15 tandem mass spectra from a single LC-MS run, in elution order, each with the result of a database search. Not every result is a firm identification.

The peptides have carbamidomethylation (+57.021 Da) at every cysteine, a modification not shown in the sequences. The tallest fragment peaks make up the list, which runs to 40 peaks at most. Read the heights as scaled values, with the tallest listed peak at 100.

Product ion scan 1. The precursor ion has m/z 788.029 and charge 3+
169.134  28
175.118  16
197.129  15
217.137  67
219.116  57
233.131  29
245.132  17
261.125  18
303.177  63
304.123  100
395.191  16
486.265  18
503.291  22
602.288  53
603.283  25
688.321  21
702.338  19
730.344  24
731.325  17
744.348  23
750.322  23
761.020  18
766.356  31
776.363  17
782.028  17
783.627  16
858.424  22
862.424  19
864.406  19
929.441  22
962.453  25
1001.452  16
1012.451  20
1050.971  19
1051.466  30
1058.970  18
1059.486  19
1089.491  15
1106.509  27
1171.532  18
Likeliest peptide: M[+15.9949]LEDEKNEIHDELMDNNKK with an M+1 precursor
Certainty: strong
Mods: oxidation on M1; Matched intensity: 23%
Annotated peaks: 197.129: b2-CH4SO; 233.131: a2; 261.125: b2; 486.265: y4-NH3; 503.291: y4; 750.322: b12(2+); 766.356: p-CH4SO(3+); 1050.971: y17(2+); 1051.466: y17(2+) M+1; 1089.491: y9-NH3; 1106.509: y9

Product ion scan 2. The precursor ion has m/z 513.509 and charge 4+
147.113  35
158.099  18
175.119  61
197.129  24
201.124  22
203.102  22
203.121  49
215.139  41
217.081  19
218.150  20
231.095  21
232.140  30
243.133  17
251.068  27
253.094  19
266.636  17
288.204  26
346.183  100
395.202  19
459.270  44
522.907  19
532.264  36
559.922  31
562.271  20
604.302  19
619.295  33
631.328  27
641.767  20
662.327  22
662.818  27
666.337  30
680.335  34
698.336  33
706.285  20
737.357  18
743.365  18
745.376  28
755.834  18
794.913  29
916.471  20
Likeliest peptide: MVTEVNNMNDKLKDEIR with an M+2 precursor
Certainty: strong
Mods: none; Matched intensity: 24%
Annotated peaks: 175.119: y1; 203.121: a2; 266.636: y4(2+); 288.204: y2; 532.264: y4; 631.328: y10(2+); 745.376: y12(2+); 794.913: y13(2+)

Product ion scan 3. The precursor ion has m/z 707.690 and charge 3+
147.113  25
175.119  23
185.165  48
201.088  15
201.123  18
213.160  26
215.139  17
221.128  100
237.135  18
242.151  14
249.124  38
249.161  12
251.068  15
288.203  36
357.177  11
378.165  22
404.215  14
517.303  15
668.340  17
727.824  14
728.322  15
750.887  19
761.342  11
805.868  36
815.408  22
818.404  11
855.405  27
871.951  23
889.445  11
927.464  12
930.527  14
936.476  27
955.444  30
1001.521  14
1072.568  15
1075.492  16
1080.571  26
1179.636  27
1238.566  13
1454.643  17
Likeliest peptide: TFELEANDKAQEQVIQEK with an M+1 precursor
Certainty: very strong
Mods: none; Matched intensity: 41%
Annotated peaks: 147.113: y1; 221.128: a2; 249.124: b2; 357.177: int(EQV); 378.165: b3; 404.215: y3; 517.303: y4; 750.887: y13(2+); 815.408: y14(2+); 871.951: y15(2+); 927.464: y16-H2O(2+); 936.476: y16(2+); 1001.521: y8; 1072.568: y9

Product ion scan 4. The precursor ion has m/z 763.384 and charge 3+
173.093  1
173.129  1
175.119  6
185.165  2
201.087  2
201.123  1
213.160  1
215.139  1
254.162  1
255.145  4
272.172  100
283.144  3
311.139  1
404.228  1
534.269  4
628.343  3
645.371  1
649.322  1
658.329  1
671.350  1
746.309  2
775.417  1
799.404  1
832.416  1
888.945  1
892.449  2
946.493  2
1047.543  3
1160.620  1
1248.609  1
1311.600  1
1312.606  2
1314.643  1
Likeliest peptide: YFSINSETGQITTANEKLDR with an M+1 precursor
Certainty: strong
Mods: none; Matched intensity: 11%
Annotated peaks: 175.119: y1; 283.144: a2; 311.139: b2; 888.945: y16(2+); 946.493: y8; 1047.543: y9; 1160.620: y10

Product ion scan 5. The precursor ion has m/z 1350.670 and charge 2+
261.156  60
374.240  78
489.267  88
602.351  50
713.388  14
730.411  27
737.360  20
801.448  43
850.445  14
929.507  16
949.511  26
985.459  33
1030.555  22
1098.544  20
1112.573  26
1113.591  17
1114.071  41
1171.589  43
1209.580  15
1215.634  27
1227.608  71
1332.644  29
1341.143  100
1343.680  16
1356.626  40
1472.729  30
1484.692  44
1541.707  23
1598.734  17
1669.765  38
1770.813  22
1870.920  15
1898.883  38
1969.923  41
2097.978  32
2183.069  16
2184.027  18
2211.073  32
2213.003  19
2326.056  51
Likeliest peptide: ELDDLNERLEEQGGATQAQIDLNK with an M+1 precursor
Certainty: very strong
Mods: none; Matched intensity: 81%
Annotated peaks: 261.156: y2; 374.240: y3; 489.267: y4; 602.351: y5; 713.388: y6-NH3; 730.411: y6; 801.448: y7; 929.507: y8; 985.459: b8; 1030.555: y9; 1098.544: b9; 1114.071: y20(2+); 1171.589: y21(2+); 1209.580: b10-H2O; 1215.634: y12; 1341.143: p-H2O(2+); 1343.680: y13; 1356.626: b11; 1472.729: y14; 1484.692: b12; 1541.707: b13; 1598.734: b14; 1669.765: b15; 1770.813: b16; 1898.883: b17; 1969.923: b18; 2097.978: b19; 2183.069: a20; 2211.073: b20; 2326.056: b21

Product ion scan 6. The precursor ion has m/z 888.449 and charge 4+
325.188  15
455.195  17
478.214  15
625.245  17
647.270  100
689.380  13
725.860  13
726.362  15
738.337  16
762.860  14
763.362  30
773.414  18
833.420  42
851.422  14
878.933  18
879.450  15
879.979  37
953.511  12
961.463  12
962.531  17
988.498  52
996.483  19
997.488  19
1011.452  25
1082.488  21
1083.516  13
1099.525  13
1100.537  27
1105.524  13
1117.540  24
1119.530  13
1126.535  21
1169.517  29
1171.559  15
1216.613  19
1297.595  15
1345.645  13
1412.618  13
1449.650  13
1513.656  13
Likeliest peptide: LKPAFVKPHGSVTAANASFLTDGASACLIM[+15.9949]SEDK with an M+1 precursor
Certainty: strong
Mods: oxidation on M30; Matched intensity: 37%
Annotated peaks: 478.214: y4; 625.245: y5; 738.337: y6; 833.420: y7-H2O; 851.422: y7; 879.979: b18-H2O(2+); 953.511: b19-H2O(2+); 962.531: b19(2+); 1011.452: y8; 1082.488: y9; 1105.524: y10-CH4SO; 1169.517: y10; 1297.595: y12; 1412.618: y13; 1449.650: y14-CH4SO; 1513.656: y14

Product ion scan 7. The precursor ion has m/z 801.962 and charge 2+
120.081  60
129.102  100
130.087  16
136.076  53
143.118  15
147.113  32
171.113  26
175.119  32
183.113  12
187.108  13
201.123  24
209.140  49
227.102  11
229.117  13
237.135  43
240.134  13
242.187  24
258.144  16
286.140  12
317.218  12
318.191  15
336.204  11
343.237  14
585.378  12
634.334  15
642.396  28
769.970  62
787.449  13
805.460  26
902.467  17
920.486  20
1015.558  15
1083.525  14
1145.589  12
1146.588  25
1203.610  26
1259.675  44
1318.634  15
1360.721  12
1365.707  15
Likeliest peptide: IKTPFLDSLAANGVR with an M+1 precursor
Certainty: strong
Mods: none; Matched intensity: 27%
Annotated peaks: 120.081: imm(F); 175.119: y1; 242.187: b2; 343.237: b3; 787.449: y8; 902.467: y9; 1015.558: y10; 1145.589: y11-NH3; 1146.588: y11-NH3 M+1; 1259.675: y12; 1360.721: y13

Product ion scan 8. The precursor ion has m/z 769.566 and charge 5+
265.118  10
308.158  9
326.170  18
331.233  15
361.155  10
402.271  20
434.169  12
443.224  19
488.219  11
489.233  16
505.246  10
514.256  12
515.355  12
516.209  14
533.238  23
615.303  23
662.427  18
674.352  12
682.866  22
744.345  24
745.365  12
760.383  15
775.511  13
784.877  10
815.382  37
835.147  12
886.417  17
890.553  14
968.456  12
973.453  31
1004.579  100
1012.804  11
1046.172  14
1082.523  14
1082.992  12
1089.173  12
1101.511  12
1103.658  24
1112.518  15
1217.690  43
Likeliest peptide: ELTYAEVETDEQLRELEHQVQEAQSAAETAHMR with an M+2 precursor
Certainty: strong
Mods: none; Matched intensity: 35%
Annotated peaks: 308.158: y5(2+); 326.170: b3-H2O; 443.224: y3; 489.233: b4-H2O; 514.256: y4; 615.303: y5; 744.345: y6; 815.382: y7; 886.417: y8; 973.453: y9; 1012.804: y26(3+); 1082.992: y19(2+); 1101.511: y10; 1112.518: y29(3+)

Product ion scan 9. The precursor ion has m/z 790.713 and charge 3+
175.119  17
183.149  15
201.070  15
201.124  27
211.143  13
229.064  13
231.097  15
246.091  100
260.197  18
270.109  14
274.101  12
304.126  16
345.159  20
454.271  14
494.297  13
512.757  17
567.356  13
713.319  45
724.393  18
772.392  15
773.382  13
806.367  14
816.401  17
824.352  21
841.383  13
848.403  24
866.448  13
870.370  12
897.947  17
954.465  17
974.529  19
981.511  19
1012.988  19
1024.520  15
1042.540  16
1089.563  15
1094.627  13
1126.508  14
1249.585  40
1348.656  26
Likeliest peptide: MNVTEVSM[+15.9949]LVCDHITEAYLK with an M+1 precursor
Certainty: very strong
Mods: oxidation on M8; Matched intensity: 49%
Annotated peaks: 201.124: int(VT); 229.064: b2-NH3; 231.097: int(TE); 246.091: b2; 260.197: y2; 345.159: b3; 494.297: y4; 724.393: y6; 848.403: y14(2+); 897.947: y15(2+); 974.529: y8; 1012.988: y17(2+); 1089.563: y9; 1249.585: y10; 1348.656: y11

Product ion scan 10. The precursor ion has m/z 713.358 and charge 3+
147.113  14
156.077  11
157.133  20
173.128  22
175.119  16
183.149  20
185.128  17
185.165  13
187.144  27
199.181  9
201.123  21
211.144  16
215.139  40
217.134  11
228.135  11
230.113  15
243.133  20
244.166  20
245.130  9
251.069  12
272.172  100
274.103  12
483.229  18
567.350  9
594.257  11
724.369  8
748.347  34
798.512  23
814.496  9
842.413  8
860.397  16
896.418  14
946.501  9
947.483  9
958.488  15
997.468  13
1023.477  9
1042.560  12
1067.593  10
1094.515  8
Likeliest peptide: IEFGVLVHFAYPVEGSDEK with an M+2 precursor
Certainty: moderate
Annotated peaks: 147.113: y1; 215.139: a2; 243.133: b2; 860.397: y8; 947.483: y17(2+); 1023.477: y9; 1042.560: b9; 1094.515: y10

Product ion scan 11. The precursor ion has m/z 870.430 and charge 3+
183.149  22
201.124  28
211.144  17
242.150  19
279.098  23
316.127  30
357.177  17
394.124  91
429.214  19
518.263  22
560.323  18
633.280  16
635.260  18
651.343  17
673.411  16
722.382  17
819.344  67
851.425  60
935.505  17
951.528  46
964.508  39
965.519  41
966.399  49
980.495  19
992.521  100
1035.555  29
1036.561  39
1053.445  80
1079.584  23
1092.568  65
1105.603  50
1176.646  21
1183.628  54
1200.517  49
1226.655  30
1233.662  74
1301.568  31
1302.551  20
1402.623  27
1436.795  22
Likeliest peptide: SIVHDVAEIAGLTTFSFGEDEVDR with an M+2 precursor
Certainty: very strong
Mods: none; Matched intensity: 48%
Annotated peaks: 201.124: b2; 242.150: int(IAG); 518.263: y4; 633.280: y5; 651.343: b6; 722.382: b7; 819.344: y7; 851.425: b8; 964.508: b9; 965.519: b9 M+1; 966.399: y8; 1035.555: b10; 1036.561: b10 M+1; 1053.445: y9; 1092.568: b11; 1200.517: y10; 1301.568: y11; 1402.623: y12

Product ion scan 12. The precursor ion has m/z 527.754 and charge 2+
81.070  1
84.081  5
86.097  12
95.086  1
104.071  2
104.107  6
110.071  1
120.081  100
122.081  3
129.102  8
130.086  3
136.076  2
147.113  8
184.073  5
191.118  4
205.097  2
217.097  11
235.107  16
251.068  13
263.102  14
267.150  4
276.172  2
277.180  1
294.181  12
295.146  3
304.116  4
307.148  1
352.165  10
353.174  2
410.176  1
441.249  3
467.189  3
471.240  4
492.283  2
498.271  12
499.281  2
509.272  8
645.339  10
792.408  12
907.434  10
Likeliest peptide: FDFFGFFK
Certainty: very strong
Mods: none; Matched intensity: 73%
Annotated peaks: 84.081: imm(K-NH3); 120.081: imm(F); 129.102: y1-H2O; 130.086: y1-NH3; 147.113: y1; 205.097: int(FG); 235.107: a2; 263.102: b2; 267.150: int(FF-CO); 276.172: y2-H2O; 294.181: y2; 295.146: int(FF); 352.165: int(FFG); 441.249: y3; 467.189: int(DFFG); 498.271: y4; 645.339: y5; 792.408: y6; 907.434: y7

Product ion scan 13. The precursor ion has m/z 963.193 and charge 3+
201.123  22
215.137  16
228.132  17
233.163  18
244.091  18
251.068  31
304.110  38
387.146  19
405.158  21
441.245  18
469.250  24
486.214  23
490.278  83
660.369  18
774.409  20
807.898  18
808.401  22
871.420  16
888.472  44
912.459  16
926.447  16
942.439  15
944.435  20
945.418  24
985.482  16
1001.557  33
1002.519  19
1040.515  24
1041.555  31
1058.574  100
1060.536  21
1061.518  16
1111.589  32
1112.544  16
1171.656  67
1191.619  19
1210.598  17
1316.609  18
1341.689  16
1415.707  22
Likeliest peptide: STDTVFINTTHVVQAVIGLNNGLPFAR with an M+3 precursor
Certainty: strong
Mods: none; Matched intensity: 54%
Annotated peaks: 201.123: int(TV); 228.132: int(IN); 304.110: b3; 387.146: b4-H2O; 405.158: b4; 486.214: b5-H2O; 490.278: y4; 807.898: b15(2+); 808.401: b15(2+) M+1; 888.472: y8; 1001.557: y9; 1041.555: y10-NH3; 1058.574: y10; 1171.656: y11; 1415.707: b13

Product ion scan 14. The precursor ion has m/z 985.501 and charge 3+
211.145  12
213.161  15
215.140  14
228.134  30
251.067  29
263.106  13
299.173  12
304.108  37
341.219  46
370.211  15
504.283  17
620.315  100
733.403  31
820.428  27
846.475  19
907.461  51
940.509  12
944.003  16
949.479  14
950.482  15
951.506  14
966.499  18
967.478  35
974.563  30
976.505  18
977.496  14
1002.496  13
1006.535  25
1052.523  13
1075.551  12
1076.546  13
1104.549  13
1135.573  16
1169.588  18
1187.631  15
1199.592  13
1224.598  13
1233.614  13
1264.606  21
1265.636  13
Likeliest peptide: NLLYPLFITDEADALEEVSSLPGQYR with an M+1 precursor
Certainty: strong
Mods: none; Matched intensity: 49%
Annotated peaks: 211.145: int(PL); 215.140: int(IT); 228.134: b2; 341.219: b3; 504.283: b4; 620.315: y5; 733.403: y6; 820.428: y7; 907.461: y8; 974.563: b8; 1006.535: y9; 1135.573: y10; 1264.606: y11

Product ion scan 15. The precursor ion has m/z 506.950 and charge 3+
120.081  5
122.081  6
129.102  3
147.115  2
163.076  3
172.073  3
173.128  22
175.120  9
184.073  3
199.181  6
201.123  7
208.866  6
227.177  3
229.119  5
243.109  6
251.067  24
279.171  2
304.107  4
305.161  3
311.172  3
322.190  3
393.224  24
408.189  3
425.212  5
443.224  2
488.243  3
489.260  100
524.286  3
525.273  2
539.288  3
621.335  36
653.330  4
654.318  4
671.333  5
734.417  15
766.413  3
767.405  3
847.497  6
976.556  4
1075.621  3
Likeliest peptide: ISNQVELTEKSAAK with an M+1 precursor
Certainty: moderate
Annotated peaks: 129.102: y1-H2O; 147.115: y1; 173.128: a2; 201.123: b2; 425.212: b4-H2O; 443.224: b4; 524.286: b5-H2O; 525.273: b5-NH3; 653.330: b6-H2O; 654.318: b6-NH3; 671.333: b6; 734.417: y7; 766.413: b7-H2O; 767.405: b7-NH3; 847.497: y8; 976.556: y9; 1075.621: y10

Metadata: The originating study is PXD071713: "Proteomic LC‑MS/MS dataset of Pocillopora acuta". The analysed material came from Pocillopora acuta. Experimental condition: material: whole larvae (pool of 10); time: planula larva. Cleaved with trypsin. Mass spectrometer Q Exactive HF, fragmentation HCD.